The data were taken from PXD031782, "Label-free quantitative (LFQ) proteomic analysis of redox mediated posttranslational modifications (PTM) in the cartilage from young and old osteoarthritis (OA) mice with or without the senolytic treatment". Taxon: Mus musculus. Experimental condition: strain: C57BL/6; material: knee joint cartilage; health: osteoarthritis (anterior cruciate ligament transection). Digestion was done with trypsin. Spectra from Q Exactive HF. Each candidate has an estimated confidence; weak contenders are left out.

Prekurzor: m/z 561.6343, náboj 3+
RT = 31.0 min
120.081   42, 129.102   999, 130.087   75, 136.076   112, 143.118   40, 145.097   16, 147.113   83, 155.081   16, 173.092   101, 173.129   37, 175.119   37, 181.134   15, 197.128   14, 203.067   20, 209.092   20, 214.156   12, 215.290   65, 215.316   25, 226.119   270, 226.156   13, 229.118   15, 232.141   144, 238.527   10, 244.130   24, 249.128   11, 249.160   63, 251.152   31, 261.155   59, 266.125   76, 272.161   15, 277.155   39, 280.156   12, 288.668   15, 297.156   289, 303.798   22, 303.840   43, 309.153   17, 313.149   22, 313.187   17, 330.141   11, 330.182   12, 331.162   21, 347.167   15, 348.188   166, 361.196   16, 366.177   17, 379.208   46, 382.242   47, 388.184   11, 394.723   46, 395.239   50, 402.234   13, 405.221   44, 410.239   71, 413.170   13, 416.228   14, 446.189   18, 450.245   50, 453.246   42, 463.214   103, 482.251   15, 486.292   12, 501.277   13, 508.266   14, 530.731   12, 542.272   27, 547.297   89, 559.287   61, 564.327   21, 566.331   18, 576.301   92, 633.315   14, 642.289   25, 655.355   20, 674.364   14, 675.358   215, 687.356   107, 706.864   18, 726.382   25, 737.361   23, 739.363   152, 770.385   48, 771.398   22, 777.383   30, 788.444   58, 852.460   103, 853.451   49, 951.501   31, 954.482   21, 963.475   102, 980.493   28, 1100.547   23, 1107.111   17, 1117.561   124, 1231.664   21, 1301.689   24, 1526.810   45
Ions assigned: 147.113 is y1 +K, 261.155 is y2 +N, 348.188 is y3 +S, 463.214 is y4 +D, 576.301 is y5 +L, 739.363 is y6 +Y, 980.493 is y8 +QL, 1117.561 is y9 +H, 559.287 is y9^2, 1301.689 is y11 +AI, 1526.810 is y13 +PQ, 453.246 is b4, 566.331 is b5 +I, 416.228 is b7^2 +HQ, 130.087 is y1-NH3, 244.130 is y2-NH3, 330.182 is y3-H2O, 331.162 is y3-NH3, 446.189 is y4-NH3, 963.475 is y8-NH3, 1100.547 is y9-NH3, 706.864 is y12-NH3^2, 129.102 is a1, 226.156 is a2, 203.067 is int. DS, 226.119 is int. PQ, 229.118 is int. LD, 249.160 is int. LY-CO, 251.152 is int. IH, 266.125 is int. HQ, 277.155 is int. LY, 297.156 is int. PQA, 313.187 is int. QAI, 379.208 is int. IHQ, 410.239 is int. PQAI, 450.245 is int. QAIH, 542.272 is int. HQLY, 547.297 is int. PQAIH, 675.358 is int. PQAIHQ, 136.076 is immonium Y
Sequences that fit:
#1 [Carbamidomethyl]-VPQAIHQLYLDSNK	more likely than not, 65%
#2 anything else	less likely, 35%